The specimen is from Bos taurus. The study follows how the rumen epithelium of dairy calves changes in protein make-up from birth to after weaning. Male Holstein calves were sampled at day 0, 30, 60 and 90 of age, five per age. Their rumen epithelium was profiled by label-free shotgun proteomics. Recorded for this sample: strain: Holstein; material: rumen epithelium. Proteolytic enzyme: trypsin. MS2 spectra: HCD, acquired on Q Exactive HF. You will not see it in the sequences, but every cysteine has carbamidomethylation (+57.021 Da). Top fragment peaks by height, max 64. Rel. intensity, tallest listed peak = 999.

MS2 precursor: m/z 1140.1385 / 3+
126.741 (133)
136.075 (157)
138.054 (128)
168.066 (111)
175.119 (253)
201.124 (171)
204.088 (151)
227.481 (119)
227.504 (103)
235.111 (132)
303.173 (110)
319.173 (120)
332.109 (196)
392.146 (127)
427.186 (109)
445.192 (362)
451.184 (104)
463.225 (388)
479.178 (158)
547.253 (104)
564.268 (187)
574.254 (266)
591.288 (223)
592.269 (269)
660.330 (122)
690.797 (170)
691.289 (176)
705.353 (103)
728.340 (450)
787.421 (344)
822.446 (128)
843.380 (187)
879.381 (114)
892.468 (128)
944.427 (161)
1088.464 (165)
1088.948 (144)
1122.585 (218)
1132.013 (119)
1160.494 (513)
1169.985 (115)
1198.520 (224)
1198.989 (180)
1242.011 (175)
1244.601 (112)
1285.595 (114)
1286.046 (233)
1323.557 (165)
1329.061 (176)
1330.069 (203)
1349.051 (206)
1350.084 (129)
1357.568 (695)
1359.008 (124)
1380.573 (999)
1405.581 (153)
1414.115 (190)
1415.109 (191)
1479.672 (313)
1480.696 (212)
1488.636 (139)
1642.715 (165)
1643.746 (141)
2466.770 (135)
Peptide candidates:
* LSEDFLGSSSGYSSEDDYVGYSETDHQGSGSR | secure, 99%
Mods: none
Elemental formula: C142H204N38O61
Error: -2.7 ppm
Matched intensity: 64%
Bond coverage: 21 of 31
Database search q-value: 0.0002
Protein match: Sad1 and UNC84 domain containing 2 (SUN2, F6PTU3)
Position in protein: 230-261
Observed mass: 3417.394 Da
Order not fixed by the main ion series: L1-S2, E3-D4, S10-G11, S13-D16, S22-E23, G28-S29, G30-S31
Peak identities: 1380.57 y13, 1357.57 y26(2+), 1160.49 y11, 728.34 y7, 463.23 y5, 445.19 b4, 1479.67 y14, 592.27 b5, 574.25 b5-H2O, 175.12 y1, 591.29 y6, 1349.05 y26-NH3(2+), 332.11 int SED, 1414.12 y27(2+), 843.38 y8, 564.27 a5, 1329.06 y25(2+), 1242.01 y23(2+), 201.12 b2, 690.80 y13(2+), 1323.56 y12, 1642.72 y15, 1088.46 y20(2+), 944.43 y9, 479.18 int SEDF, 136.08 imm Y, 1405.58 b26-H2O(2+), 392.15 int EDF, 319.17 y3, 1169.99 y21(2+), 879.38 y16(2+), 427.19 b4-H2O, 705.35 b6